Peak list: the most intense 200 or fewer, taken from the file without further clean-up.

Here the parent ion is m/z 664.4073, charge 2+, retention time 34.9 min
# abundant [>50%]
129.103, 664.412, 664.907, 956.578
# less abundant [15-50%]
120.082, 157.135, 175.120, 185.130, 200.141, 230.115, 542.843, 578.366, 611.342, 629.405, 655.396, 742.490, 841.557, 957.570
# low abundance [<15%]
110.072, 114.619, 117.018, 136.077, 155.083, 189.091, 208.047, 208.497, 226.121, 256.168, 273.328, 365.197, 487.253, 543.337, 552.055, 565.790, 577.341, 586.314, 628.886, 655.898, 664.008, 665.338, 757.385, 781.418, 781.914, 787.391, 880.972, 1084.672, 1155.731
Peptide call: ATAKDVILEVLR, firm
PTMs: none | Elemental formula: C59H106N16O18 | Monoisotopic mass: 1326.7871 Da | Share of listed intensity explained: 41% | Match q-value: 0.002 | Protein match: Aconitase (SAMN02745219_01632, A0A1M6G4Z4) | Residues: 169-180 | Neutral mass: 1326.800 Da | Termini: one end was not made by the enzyme | Order taken from the database: L8-L11
Assigned peaks:
| m/z | ion |
|---|---|
| 175.120 | y1+ +R |
| 629.405 | y5+ |
| 742.490 | y6+ +I |
| 841.557 | y7+ +V |
| 956.578 | y8+ +D |
| 1084.672 | y9+ +K |
| 542.843 | y9++ |
| 1155.731 | y10+ +A |
| 578.366 | y10++ |
| 628.886 | y11++ +T |
| 487.253 | b5+ |
| 586.314 | b6+ +V |
| 577.341 | b11++ |
| 155.083 | b2-H2O+ |
| 226.121 | b3-H2O+ |
| 655.396 | prec-H2O++ |
| 200.141 | AK internal |
| 655.898 | prec-H2O++ iso1 |

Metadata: The sample was prepared from Desulfofundulus sp. TPOSR. Digestion was done with trypsin. Which instrument and fragmentation? Orbitrap Exploris 480 and HCD.